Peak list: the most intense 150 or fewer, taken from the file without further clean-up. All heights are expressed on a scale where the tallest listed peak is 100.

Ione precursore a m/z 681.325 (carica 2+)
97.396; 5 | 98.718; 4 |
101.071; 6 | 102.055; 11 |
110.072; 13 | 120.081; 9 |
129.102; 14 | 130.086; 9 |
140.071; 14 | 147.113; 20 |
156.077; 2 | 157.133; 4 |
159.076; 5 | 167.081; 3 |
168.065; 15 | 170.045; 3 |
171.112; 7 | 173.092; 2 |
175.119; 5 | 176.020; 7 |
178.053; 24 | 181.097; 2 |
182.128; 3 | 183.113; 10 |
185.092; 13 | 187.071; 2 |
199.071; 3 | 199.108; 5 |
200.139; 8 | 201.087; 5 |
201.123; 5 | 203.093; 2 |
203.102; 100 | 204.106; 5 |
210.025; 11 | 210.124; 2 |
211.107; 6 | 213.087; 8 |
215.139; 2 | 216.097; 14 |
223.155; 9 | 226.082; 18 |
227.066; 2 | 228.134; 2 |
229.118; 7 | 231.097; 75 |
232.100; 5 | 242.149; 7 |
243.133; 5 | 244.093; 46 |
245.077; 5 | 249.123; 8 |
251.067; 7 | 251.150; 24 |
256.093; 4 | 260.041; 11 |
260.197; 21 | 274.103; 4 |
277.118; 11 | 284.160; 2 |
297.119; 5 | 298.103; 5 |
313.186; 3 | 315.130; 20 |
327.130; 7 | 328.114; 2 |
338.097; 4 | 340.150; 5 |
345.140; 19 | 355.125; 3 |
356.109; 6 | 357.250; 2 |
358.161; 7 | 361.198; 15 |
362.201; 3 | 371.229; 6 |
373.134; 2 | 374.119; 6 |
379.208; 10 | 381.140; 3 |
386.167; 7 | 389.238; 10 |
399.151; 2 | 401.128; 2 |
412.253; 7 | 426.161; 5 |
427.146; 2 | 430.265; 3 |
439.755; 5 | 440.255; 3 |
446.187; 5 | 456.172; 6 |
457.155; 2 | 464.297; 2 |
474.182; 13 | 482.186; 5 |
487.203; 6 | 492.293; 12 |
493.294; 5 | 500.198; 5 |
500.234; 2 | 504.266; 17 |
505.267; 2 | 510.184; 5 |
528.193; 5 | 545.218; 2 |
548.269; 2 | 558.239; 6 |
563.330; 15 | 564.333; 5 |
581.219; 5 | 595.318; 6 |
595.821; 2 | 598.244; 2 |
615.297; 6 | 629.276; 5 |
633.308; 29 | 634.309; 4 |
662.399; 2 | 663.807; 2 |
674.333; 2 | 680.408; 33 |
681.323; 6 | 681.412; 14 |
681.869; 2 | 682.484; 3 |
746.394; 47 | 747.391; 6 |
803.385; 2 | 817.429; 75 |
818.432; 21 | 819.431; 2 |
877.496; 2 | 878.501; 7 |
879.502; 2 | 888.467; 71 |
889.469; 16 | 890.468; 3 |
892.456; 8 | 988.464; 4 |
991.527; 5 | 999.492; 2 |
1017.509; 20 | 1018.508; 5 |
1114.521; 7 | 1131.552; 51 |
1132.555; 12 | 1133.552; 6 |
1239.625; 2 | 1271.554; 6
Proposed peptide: TENEAALEDELK
Confidence: confident, 99%
Modified residues: none | Theoretical neutral mass: 1360.6358 Da | Intensity explained: 63% | Bond coverage: 10 of 11 | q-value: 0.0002 | Protein match: peptidylprolyl isomerase (PLOB_00029504, A0ABN8NUM5) | Residues: 85-96 | Organism: Porites lobata | Order not shown by the fragments: T1-E2
Fragment matches:
m/z 102.055: immonium E
m/z 129.102: y_1-H2O
m/z 130.086: y_1-NH3
m/z 147.113: y_1
m/z 173.092: int. EA-CO
m/z 201.087: int. EA
m/z 203.102: a_2
m/z 204.106: a_2+i
m/z 213.087: b_2-H2O
m/z 215.139: int. LE-CO
m/z 216.097: int. EN-CO
m/z 226.082: int. EN-H2O
m/z 227.066: int. ED-H2O
m/z 231.097: b_2
m/z 232.100: b_2+i
m/z 243.133: int. LE
m/z 244.093: int. EN
m/z 245.077: int. ED
m/z 260.197: y_2
m/z 297.119: int. NEA-H2O
m/z 315.130: int. NEA
m/z 327.130: b_3-H2O
m/z 328.114: b_3-NH3
m/z 340.150: int. LED-H2O
m/z 345.140: b_3
m/z 355.125: int. ENE-H2O
m/z 356.109: int. EDE-H2O
m/z 358.161: int. LED
m/z 371.229: y_3-H2O
m/z 373.134: int. ENE
m/z 374.119: int. EDE
m/z 386.167: int. NEAA
m/z 389.238: y_3
m/z 446.187: a_4
m/z 456.172: b_4-H2O
m/z 457.155: b_4-NH3
m/z 474.182: b_4
m/z 487.203: int. LEDE
m/z 504.266: y_4
m/z 505.267: y_4+i
m/z 528.193: b_5-NH3
m/z 545.218: b_5
m/z 598.244: b_6-H2O
m/z 615.297: y_5-H2O
m/z 633.308: y_5
m/z 634.309: y_5+i
m/z 681.323: precursor^2
m/z 746.394: y_6
m/z 747.391: y_6+i
m/z 817.429: y_7
m/z 818.432: y_7+i
m/z 819.431: y_7+2i
m/z 888.467: y_8
m/z 889.469: y_8+i
m/z 890.468: y_8+2i
m/z 999.492: y_9-H2O
m/z 1017.509: y_9
m/z 1018.508: y_9+i
m/z 1114.521: y_10-NH3
m/z 1131.552: y_10
m/z 1132.555: y_10+i
m/z 1133.552: y_10+2i

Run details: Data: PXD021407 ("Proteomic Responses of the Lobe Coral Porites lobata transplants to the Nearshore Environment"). The sample was sourced from Porites lobata. Sample details: material: coral fragment; extract: host S9 post-mitochondrial protein fraction, tryptic digest. Proteins were proteolysed with trypsin. Mass spectrometer: Q Exactive. Fragmentation method: HCD.